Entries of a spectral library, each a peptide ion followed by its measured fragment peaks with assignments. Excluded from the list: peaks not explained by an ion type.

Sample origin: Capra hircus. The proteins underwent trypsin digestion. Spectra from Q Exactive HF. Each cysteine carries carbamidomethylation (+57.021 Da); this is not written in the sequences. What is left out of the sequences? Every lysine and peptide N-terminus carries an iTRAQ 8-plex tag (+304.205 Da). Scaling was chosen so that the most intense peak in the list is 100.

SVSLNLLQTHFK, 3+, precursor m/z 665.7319
101.0715	18	imm. Q
110.0714	100	imm. H
305.2087	17	cleaved tag
368.2238	13	y3²⁺
392.2405	11	b1
418.7551	8	y4²⁺
451.3143	50	y1
491.3123	14	b2
560.3301	12	b3-H2O
578.3447	19	b3
598.3811	26	y2
691.4277	8	b4
735.4382	14	y3
805.4690	45	b5
836.5004	8	y4
918.5518	18	b6
1031.6296	7	b7
Reliability: 99%